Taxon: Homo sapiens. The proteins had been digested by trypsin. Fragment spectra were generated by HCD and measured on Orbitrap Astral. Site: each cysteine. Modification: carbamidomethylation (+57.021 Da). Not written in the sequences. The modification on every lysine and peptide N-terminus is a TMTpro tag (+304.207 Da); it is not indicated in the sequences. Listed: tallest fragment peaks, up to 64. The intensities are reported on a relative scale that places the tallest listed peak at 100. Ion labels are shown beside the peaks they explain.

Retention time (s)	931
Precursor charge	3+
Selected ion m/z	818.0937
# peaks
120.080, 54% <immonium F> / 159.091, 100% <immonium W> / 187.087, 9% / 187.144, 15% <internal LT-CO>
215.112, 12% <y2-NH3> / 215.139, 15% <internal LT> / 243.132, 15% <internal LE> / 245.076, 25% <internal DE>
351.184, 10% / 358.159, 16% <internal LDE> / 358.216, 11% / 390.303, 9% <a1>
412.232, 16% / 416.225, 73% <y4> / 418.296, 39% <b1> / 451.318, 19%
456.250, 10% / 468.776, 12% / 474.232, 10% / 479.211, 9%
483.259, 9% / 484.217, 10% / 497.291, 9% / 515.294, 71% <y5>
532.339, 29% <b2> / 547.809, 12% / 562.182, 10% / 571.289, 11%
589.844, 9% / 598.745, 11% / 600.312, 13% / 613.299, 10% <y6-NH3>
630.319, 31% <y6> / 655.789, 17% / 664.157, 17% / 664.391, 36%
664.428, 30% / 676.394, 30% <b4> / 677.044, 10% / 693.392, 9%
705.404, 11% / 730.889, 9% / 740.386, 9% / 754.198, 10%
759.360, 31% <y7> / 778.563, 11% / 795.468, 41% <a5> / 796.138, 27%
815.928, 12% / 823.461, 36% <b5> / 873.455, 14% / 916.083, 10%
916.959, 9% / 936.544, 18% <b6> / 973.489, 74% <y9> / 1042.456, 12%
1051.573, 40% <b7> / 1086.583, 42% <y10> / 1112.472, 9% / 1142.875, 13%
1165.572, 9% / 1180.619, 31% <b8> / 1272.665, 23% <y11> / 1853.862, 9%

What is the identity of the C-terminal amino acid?
R, that is, arginine.

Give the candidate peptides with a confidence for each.
1. LNSGFLDEWLTLEDVPSGR - 99%

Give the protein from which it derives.
Extended synaptotagmin-1 (ESYT1, Q9BSJ8), residues 742 to 760.

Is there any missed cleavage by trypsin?
None were missed.

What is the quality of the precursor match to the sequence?
The deviation from the calculated m/z of 818.0942 is -0.6 ppm.

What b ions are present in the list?
b1, b2, b4, b5, b6, b7 and b8.